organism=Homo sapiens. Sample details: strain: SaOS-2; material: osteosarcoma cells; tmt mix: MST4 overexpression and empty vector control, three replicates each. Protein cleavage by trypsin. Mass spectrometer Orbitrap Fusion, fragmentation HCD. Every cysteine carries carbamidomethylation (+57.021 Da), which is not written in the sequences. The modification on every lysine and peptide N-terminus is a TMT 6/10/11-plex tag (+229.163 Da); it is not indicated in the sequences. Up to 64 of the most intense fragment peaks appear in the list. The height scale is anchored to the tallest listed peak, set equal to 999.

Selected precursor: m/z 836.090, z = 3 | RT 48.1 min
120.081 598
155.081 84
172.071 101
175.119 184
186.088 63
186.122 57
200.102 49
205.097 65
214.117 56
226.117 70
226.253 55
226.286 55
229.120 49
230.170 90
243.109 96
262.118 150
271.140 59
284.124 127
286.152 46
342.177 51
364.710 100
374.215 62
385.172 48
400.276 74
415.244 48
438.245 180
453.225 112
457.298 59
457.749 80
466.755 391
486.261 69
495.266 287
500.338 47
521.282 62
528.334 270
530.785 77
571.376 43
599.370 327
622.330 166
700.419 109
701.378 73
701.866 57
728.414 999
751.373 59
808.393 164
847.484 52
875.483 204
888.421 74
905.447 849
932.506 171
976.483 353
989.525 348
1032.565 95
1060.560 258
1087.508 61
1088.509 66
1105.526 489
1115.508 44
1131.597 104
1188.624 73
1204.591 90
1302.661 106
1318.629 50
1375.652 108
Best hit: GLGAAEFGGAAGNVEAPGETFAQR
Reliability: near certain, 99%
Formula: C106[13C]4H169N30[15N]O36; Backbone bonds with an ion: 21 of 23; From protein: DNA-directed RNA polymerase II subunit GRINL1A, isoforms 4/5 (POLR2M, Q6EEV4); Residues: 53-76; Species: Homo sapiens; Stretches of unproven order: G1-L2, A22-Q23
Fragment ions:
Imm-F 120.081
int(PG) 155.081
int(GN) 172.071
y1 175.119
int(GGA) 186.088
int(NV-CO) 186.122
int(AQ) 200.102
int(FG) 205.097
int(NV) 214.117
int(APG) 226.117
int(VE) 229.120
cleaved tag 230.170
int(AGN) 243.109
int(FGG) 262.118
int(GNV) 271.140
int(PGE) 284.124
y2-NH3 286.152
int(AGNV) 342.177
y3 374.215
int(PGET) 385.172
b2 400.276
y8++ 453.225
b3 457.298
a4 500.338
y4 521.282
b4 528.334
a5 571.376
b5 599.370
y5 622.330
a6 700.419
b6 728.414
y6 751.373
y7 808.393
a7 847.484
b7 875.483
y8-NH3 888.421
y8 905.447
b8 932.506
y9 976.483
b9 989.525
a10 1032.565
b10 1060.560
y10-H2O 1087.508
y10-NH3 1088.509
y10 1105.526
b11 1131.597
b12 1188.624
y11 1204.591
b13 1302.661
y12 1318.629
y13 1375.652